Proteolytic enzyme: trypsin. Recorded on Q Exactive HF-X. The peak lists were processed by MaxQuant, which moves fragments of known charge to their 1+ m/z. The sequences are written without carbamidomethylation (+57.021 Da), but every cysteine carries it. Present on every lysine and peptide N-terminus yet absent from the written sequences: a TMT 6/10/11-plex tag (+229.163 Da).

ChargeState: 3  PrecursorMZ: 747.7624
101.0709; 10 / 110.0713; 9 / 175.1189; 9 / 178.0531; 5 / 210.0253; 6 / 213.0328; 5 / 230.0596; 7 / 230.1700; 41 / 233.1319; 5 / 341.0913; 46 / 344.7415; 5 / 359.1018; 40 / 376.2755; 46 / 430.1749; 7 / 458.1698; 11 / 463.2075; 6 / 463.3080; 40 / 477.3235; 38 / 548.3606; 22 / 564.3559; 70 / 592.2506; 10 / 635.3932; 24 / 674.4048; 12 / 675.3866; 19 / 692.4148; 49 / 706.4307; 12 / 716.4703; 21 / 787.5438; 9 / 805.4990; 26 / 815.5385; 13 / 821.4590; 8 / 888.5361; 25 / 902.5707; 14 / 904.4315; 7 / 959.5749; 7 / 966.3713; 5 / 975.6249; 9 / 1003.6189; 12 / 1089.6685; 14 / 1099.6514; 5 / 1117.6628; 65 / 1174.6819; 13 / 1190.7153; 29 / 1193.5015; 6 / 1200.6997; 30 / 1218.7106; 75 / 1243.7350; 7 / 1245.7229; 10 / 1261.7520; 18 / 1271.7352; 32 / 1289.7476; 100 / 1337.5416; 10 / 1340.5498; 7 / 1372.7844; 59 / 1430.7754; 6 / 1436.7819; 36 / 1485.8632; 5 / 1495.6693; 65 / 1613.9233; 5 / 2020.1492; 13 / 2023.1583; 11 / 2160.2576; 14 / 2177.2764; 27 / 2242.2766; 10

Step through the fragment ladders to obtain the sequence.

Precursor (3+) at m/z 747.7624: neutral mass 2240.265 Da.

The y ladder begins at 19.018 (water plus a proton) and is read from the C-terminus:
y1 376.2755: +357.2577 = K(+229.16)
y2 463.3080: +87.0325 = S
y3 564.3559: +101.0479 = T
y4 692.4148: +128.0589 = Q
y5 805.4990: +113.0842 = L/I
Delta (MH+ - last y): 1435.77 = an unread stretch

From a start of one proton (1.007), the b ions read from the N-terminal end:
b2 716.4703: +715.4630 = perhaps E + K(+229.16), after taking off the terminal +229.16 (order unknown)
b3 815.5385: +99.0682 = V
b4 902.5707: +87.0322 = S
b5 1003.6189: +101.0482 = T
b6 1117.6628: +114.0439 = N
b7 1218.7106: +101.0478 = T
b8 1289.7476: +71.0370 = A
b9 1436.7819: +147.0343 = M(+15.99)

So far the sequence reads (715.4630 Da)VSTNTAM(ox)LQTSK, with masses in place of the unread parts. Read L as L or I.

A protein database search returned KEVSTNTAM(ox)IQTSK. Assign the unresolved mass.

(tmt)-K(tmt)E accounts for the 715.4630 gap (calc. 715.463).
Its calculated mass is 2240.265 Da, and the precursor gives 2240.265.

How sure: near certain
Assigned peaks: 101.07 -> Q immonium; 230.17 -> intact tag; 376.28 -> y1; 463.31 -> y2; 564.36 -> y3; 674.40 -> y4-H2O; 675.39 -> y4-NH3; 692.41 -> y4; 716.47 -> b2; 787.54 -> a3; 805.50 -> y5; 815.54 -> b3; 888.54 -> y6-CH4SO; 902.57 -> b4; 959.57 -> y7-CH4SO; 975.62 -> a5; 1003.62 -> b5; 1089.67 -> a6; 1099.65 -> b6-H2O; 1117.66 -> b6; 1190.72 -> a7; 1200.70 -> b7-H2O; 1218.71 -> b7; 1261.75 -> a8; 1271.74 -> b8-H2O; 1289.75 -> b8; 1372.78 -> b9-CH4SO; 1436.78 -> b9; 1485.86 -> b10-CH4SO; 1613.92 -> b11-CH4SO